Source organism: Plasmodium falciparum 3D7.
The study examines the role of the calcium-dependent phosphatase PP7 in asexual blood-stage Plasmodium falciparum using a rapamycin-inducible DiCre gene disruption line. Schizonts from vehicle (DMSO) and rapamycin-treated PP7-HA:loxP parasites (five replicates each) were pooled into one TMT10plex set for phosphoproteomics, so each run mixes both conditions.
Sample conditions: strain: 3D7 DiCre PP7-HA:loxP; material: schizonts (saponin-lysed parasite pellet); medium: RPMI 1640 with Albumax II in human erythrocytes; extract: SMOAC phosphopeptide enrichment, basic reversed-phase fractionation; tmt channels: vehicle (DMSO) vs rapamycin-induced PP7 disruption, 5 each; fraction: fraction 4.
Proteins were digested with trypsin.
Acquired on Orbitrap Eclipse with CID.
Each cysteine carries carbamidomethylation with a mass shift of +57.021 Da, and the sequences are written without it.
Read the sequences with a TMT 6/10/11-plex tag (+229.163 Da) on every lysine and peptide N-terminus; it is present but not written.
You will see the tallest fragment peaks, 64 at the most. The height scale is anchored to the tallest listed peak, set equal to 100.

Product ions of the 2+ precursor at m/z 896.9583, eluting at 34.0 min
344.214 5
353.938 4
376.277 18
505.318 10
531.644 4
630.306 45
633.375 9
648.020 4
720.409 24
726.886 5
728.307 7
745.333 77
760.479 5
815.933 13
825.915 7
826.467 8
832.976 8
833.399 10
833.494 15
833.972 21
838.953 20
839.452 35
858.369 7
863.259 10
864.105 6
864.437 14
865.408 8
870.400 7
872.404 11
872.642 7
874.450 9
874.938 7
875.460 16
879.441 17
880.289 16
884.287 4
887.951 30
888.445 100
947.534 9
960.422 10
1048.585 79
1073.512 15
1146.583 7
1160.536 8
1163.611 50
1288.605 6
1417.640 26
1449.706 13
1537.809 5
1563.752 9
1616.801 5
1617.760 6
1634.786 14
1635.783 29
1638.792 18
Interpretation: NGNDDTNLSQEK, 99%
Modified residues: only the fixed ones | Elemental formula: C67[13C]8H123N19[15N]2O29 | Mass error: +0.9 ppm | Matched intensity: 60% | Bonds covered: 9 of 11 | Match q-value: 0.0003 | Protein: Pv-fam-g protein (PF3D7_1455300, Q8IKS5) | Location: 52-63 | Organism: Plasmodium falciparum
Fragment assignments:
344.21,b1
376.28,y1
505.32,y2
630.31,b4
633.38,y3
720.41,y4
728.31,b5-NH3
745.33,b5
833.49,y5
887.95,parent-H2O^2+
888.45,parent-NH3^2+
947.53,y6
960.42,b7
1048.59,y7
1073.51,b8
1146.58,y8-NH3
1160.54,b9
1163.61,y8
1288.61,b10
1417.64,b11
1449.71,y11